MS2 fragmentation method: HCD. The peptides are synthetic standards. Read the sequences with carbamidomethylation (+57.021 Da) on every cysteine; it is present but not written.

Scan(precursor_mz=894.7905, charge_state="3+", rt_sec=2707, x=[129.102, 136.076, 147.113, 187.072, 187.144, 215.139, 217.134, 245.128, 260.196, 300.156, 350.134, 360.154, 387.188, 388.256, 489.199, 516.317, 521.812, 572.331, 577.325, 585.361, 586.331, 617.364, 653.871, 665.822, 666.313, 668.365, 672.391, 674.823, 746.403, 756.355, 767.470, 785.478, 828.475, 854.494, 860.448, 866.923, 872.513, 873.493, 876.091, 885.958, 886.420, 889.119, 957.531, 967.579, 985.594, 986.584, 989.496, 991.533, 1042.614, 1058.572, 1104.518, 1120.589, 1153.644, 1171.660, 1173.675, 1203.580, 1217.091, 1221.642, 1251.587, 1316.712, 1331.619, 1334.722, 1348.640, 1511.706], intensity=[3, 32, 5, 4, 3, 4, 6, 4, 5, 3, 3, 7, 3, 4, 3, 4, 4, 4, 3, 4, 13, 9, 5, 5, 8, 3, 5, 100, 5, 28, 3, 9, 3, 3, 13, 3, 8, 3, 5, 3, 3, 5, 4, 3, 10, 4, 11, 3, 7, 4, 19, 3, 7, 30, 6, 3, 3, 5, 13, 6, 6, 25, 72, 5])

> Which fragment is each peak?
129.102 [y1-18], 136.076 [imm(Y)], 147.113 [y1], 187.072 [internal GE], 187.144 [a2], 215.139 [b2], 217.134 [internal PF-28], 245.128 [internal PF], 260.196 [y2], 300.156 [internal LGE], 350.134 [internal GEY], 360.154 [internal PFD], 387.188 [internal SLGE], 388.256 [y3], 489.199 [internal PFDE], 516.317 [y4], 521.812 [b10^2], 577.325 [b11-18^2], 585.361 [b5], 586.331 [b11^2], 617.364 [y5], 665.822 [y11-18^2], 666.313 [y11-17^2], 672.391 [b6], 674.823 [y11^2], 746.403 [y6], 756.355 [y12^2], 767.470 [b7-18], 785.478 [b7], 854.494 [b8-18], 860.448 [y7], 872.513 [b8], 889.119 [p-17^3], 967.579 [b9-18], 985.594 [b9], 989.496 [y8], 1042.614 [b10], 1104.518 [y9], 1153.644 [b11-18], 1171.660 [b11], 1203.580 [b21-17^2], 1251.587 [y10], 1316.712 [b12-18], 1331.619 [y11-17], 1334.722 [b12], 1348.640 [y11], 1511.706 [y12]

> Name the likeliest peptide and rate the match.
ITEKLSLSLGEYPFDENETQQLK - 99%

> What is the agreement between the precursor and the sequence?
From the calculated m/z, 894.7885, an error of +2.3 ppm follows.

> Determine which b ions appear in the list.
b2, b5, b6, b7, b8, b9, b10, b11 and b12.

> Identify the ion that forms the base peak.
You are looking at y11^2 at m/z 674.823, which corresponds to the last 11 residues (PFDENETQQLK), charge 2+.

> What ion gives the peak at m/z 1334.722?
m/z 1334.722 is assigned as b12, that is, the first 12 residues (ITEKLSLSLGEY), charge 1+.